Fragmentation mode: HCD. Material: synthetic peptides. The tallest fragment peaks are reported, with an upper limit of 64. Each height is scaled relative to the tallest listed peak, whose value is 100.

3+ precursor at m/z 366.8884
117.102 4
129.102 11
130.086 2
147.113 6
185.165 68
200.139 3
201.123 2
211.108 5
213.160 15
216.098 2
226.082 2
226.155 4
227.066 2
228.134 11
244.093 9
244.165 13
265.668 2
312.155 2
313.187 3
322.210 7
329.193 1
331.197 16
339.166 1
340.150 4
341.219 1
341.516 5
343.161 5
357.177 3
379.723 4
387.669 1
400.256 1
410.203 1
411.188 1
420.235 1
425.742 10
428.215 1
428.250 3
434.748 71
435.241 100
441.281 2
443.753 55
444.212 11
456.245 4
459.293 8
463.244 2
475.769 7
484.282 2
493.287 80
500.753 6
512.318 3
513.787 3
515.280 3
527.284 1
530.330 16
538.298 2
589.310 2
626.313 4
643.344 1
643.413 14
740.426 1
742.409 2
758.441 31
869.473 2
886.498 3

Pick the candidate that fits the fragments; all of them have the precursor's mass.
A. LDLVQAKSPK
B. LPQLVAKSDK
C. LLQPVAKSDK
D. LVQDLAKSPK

D, peptide LVQDLAKSPK. b and y ions matched: 8 for A, 2 for B, 2 for C and 17 for D.

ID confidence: 99%
Peak labels:
129.102: y1-18
130.086: y1-17
147.113: y1
185.165: a2
200.139: AK internal
213.160: b2
216.098: QD-28 internal
226.155: y2-18
228.134: VQ internal
244.093: QD internal
244.165: y2
265.668: y5^2+
313.187: y3-18
322.210: y6^2+
329.193: y9^3+
331.197: y3
341.219: b3
343.161: VQD internal
357.177: QDL internal
379.723: y7^2+
400.256: LAKS internal
428.215: QDLA internal
428.250: b8^2+
434.748: y8-18^2+
435.241: y8-17^2+
441.281: y4-18
443.753: y8^2+
456.245: b4
459.293: y4
484.282: y9-18^2+
493.287: y9^2+
512.318: y5-18
530.330: y5
643.413: y6
740.426: y7-18
758.441: y7
869.473: y8-17
886.498: y8